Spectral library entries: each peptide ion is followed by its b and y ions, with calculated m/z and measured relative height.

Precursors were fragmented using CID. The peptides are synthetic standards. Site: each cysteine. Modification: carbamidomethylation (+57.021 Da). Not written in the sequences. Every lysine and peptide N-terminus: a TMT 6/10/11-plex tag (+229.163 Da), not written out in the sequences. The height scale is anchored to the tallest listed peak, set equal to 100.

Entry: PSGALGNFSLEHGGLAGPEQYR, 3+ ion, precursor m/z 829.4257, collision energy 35
> 414.255, 14 <b2>
> 466.241, 11 <y3>
> 467.243, 3 <y8²⁺>
> 471.276, 11 <b3>
> 524.265, 6 <y10²⁺>
> 542.314, 40 <b4>
> 592.794, 40 <y11²⁺>
> 595.283, 6 <y4>
> 655.398, 23 <b5>
> 657.315, 11 <y12²⁺>
> 692.336, 23 <y5>
> 712.419, 26 <b6>
> 713.857, 14 <y13²⁺>
> 720.378, 60 <b12²⁺>
> 748.888, 43 <b13²⁺>
> 749.358, 89 <y6>
> 757.373, 14 <y14²⁺>
> 777.399, 69 <b14²⁺>
> 833.941, 17 <b15²⁺>
> 869.460, 40 <b16²⁺>
> 887.929, 11 <y16²⁺>
> 897.970, 17 <b17²⁺>
> 916.440, 11 <y17²⁺>
> 933.479, 20 <y8>
> 946.497, 11 <b18²⁺>
> 972.982, 9 <y18²⁺>
> 973.530, 23 <b8>
> 990.500, 40 <y9>
> 1008.500, 9 <y19²⁺>
> 1011.018, 14 <b19²⁺>
> 1037.011, 9 <y20²⁺>
> 1047.522, 100 <y10>
> 1060.562, 23 <b9>
> 1075.047, 11 <b20²⁺>
> 1080.527, 6 <y21²⁺>
> 1156.579, 31 <b21²⁺>
> 1173.646, 20 <b10>
> 1184.581, 31 <y11>
> 1302.689, 51 <b11>
> 1313.623, 11 <y12>
> 1513.739, 3 <y14>

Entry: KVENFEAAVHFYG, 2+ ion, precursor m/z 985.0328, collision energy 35
> 523.230, 11 <y4>
> 587.428, 3 <b1>
> 603.350, 8 <b6²⁺>
> 622.298, 2 <y5>
> 638.869, 17 <b7²⁺>
> 674.387, 54 <b8²⁺>
> 686.497, 2 <b2>
> 693.336, 3 <y6>
> 723.922, 72 <b9²⁺>
> 764.373, 3 <y7>
> 792.451, 100 <b10²⁺>
> 815.539, 6 <b3>
> 865.985, 47 <b11²⁺>
> 893.415, 1 <y8>
> 929.582, 3 <b4>
> 947.517, 56 <b12²⁺>
> 1076.651, 3 <b5>
> 1154.526, 2 <y10>
> 1205.693, 10 <b6>
> 1276.730, 9 <b7>
> 1347.767, 19 <b8>
> 1382.638, 2 <y12>
> 1446.836, 53 <b9>

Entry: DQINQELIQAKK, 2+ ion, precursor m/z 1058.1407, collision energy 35
> 345.197, 15 <b1>
> 376.276, 14 <y1>
> 473.256, 21 <b2>
> 579.902, 3 <y6²⁺>
> 586.340, 16 <b3>
> 644.424, 2 <y7²⁺>
> 700.383, 23 <b4>
> 708.453, 4 <y8²⁺>
> 733.534, 33 <y2>
> 765.474, 11 <y9²⁺>
> 804.571, 44 <y3>
> 822.016, 7 <y10²⁺>
> 828.441, 22 <b5>
> 870.506, 21 <b11²⁺>
> 886.046, 100 <y11²⁺>
> 932.629, 62 <y4>
> 957.484, 54 <b6>
> 1045.713, 23 <y5>
> 1070.568, 42 <b7>
> 1158.797, 44 <y6>
> 1183.652, 48 <b8>
> 1287.840, 22 <y7>
> 1311.711, 27 <b9>
> 1382.748, 15 <b10>
> 1415.899, 14 <y8>
> 1529.942, 30 <y9>
> 1643.026, 8 <y10>
> 1740.006, 14 <b11>
> 1771.084, 12 <y11>

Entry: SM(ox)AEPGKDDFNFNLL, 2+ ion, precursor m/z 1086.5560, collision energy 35
> 317.202, 3 <b1>
> 359.229, 1 <y3>
> 464.238, 3 <b2>
> 506.297, 2 <y4>
> 535.275, 6 <b3>
> 588.328, 5 <b7²⁺>
> 620.340, 1 <y5>
> 645.842, 33 <b8²⁺>
> 664.317, 37 <b4>
> 703.355, 50 <b9²⁺>
> 706.375, 2 <y10²⁺>
> 754.901, 4 <y11²⁺>
> 761.370, 1 <b5>
> 767.409, 5 <y6>
> 776.890, 6 <b10²⁺>
> 818.392, 5 <b6>
> 819.422, 5 <y12²⁺>
> 833.911, 14 <b11²⁺>
> 854.941, 4 <y13²⁺>
> 882.436, 4 <y7>
> 907.445, 27 <b12²⁺>
> 928.458, 2 <y14²⁺>
> 964.467, 84 <b13²⁺>
> 997.463, 8 <y8>
> 1021.009, 100 <b14²⁺>
> 1175.649, 3 <b7>
> 1290.676, 14 <b8>
> 1354.720, 4 <y9>
> 1405.703, 13 <b9>
> 1411.742, 2 <y10>
> 1508.795, 61 <y11>
> 1552.772, 1 <b10>
> 1637.837, 3 <y12>
> 1708.874, 3 <y13>